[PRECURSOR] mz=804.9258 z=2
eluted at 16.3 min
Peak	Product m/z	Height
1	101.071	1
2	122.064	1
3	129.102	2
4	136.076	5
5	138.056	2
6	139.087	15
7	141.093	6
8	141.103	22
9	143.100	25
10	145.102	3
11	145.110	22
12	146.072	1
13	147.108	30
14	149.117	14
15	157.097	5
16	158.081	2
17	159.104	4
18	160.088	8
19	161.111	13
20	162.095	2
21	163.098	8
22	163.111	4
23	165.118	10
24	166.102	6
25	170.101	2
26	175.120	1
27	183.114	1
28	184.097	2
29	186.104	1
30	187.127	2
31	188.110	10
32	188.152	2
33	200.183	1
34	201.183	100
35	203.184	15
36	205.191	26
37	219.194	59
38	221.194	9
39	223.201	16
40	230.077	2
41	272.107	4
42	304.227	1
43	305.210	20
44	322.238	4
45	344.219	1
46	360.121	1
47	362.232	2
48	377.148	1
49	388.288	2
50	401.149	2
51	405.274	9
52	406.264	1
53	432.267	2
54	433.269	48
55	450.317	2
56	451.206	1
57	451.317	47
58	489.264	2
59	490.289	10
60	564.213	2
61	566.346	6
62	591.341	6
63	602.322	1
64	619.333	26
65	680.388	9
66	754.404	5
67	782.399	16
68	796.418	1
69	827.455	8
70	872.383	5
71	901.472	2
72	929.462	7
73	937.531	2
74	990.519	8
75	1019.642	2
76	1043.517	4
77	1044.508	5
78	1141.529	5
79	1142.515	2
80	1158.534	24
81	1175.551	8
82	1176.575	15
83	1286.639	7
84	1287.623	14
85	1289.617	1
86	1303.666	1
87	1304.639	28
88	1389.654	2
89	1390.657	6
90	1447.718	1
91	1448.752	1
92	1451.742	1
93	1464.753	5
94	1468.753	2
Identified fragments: 451.317 (y1+ +K[+304.2054]), 566.346 (y2+ +D), 680.388 (y3+ +N), 827.455 (y4+ +F), 990.519 (y5+ +Y), 1176.575 (y7+ +GE), 433.269 (b1+ +[+304.2054]-Q), 490.289 (b2+ +G), 619.333 (b3+ +E), 782.399 (b4+ +Y), 929.462 (b5+ +F), 1043.517 (b6+ +N), 1158.534 (b7+ +D), 405.274 (a1+), 591.341 (a3+), 754.404 (a4+), 901.472 (a5+), 796.418 (parent-NH3++), 377.148 (internal-FND), 101.071 (imm. Q), 136.076 (imm. Y), 305.210 (whole tag)
Possible sequences:
* [+304.2054]-QGEYFNDK[+304.2054], 99%
Modified residues: an iTRAQ 8-plex tag on the N-terminus and an iTRAQ 8-plex tag on K8
Error: -2.1 ppm
Share of listed intensity explained: 32%
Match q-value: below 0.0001
Precursor neutral mass: 1607.837 Da

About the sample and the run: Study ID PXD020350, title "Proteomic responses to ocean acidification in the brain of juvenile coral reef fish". Sample source (organism): Acanthochromis polyacanthus. Experimental condition: material: whole brain; time: juvenile, 5 weeks old; extract: protein, tryptic peptides, SCX fractionated; mixed channels: control and elevated CO2 (short-term, long-term, inter-generational) for sensitive and tolerant parental phenotypes. The digestion used trypsin. The instrument in this experiment was Q Exactive HF.